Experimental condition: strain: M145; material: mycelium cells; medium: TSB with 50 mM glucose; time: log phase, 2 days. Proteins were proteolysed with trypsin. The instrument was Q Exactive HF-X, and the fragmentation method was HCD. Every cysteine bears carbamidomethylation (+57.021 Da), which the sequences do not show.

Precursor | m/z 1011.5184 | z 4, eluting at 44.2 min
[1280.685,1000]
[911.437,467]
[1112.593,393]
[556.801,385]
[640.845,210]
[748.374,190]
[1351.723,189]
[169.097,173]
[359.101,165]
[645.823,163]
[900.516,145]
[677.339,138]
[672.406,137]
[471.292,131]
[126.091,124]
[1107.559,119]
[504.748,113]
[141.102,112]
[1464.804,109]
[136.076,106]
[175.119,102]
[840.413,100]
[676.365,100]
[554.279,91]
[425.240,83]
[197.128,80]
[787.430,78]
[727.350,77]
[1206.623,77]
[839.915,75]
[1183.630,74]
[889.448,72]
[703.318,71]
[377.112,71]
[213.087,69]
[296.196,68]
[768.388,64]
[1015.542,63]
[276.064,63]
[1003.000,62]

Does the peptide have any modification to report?
Yes, record acetylation on K18.

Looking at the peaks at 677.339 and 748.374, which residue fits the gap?
Gap 71.035: alanine (A), residue mass 71.037.

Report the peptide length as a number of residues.
38 amino acid residues.

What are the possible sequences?
SPHGQAVAYPVVESQQVK[Acetyl]GVCDTVIAPAPDLDEALALR (prob. 0.99)

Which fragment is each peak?
y1	175.119
y6	672.406
y7	787.430
y8	900.516
y9	1015.542
y10	1112.593
y10++	556.801
y11	1183.630
y12	1280.685
y12++	640.845
y13	1351.723
y13++	676.365
y14	1464.804
b7	677.339
b8	748.374
b9	911.437
b10++	504.748
b11	1107.559
b11++	554.279
b12	1206.623
b16++	839.915
b17++	889.448
int AP-CO	141.102
int AP	169.097
int PV	197.128
int PD	213.087
int CD	276.064
int PVV	296.196
int CDT-H2O	359.101
int CDT	377.112
int PVVE	425.240
K(ac)-NH3 immonium	126.091
Y immonium	136.076
b16++ isotope	840.413

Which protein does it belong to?
N5-carboxyaminoimidazole ribonucleotide synthase (purK, Q8CJX8), residues 225 to 262.